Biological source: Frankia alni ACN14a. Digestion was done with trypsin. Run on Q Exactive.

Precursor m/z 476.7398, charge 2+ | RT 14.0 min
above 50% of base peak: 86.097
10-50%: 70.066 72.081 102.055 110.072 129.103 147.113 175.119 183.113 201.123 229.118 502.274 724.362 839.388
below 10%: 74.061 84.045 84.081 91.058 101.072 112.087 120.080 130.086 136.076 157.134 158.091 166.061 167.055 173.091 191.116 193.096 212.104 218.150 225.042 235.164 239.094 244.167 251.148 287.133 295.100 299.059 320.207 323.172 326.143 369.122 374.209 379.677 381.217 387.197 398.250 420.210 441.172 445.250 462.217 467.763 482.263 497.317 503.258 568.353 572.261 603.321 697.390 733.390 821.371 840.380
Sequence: LDGGQTYAK - high
Modifications: none; Monoisotopic mass: 951.4662 Da; Error: -1.2 ppm; Backbone bonds with an ion: 6 of 8; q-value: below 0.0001; Residues whose order the peaks leave open: G3-Q5
Peak labels:
74.061,immonium T
84.045,immonium Q-NH3
84.081,immonium K-NH3
86.097,immonium L/I
101.072,immonium Q
129.103,y1-H2O
130.086,y1-NH3
136.076,immonium Y
147.113,y1
201.123,a2
218.150,y2
229.118,b2
287.133,internal-GQT
482.263,y4
572.261,b6
724.362,y7
821.371,y8-H2O
839.388,y8
Likely co-fragmented peptide: LRQVAEETGAQAR [z=3] - y1 175.119, b3 398.250, y4 445.250, b4 497.317, y5 502.274, b5 568.353, y6 603.321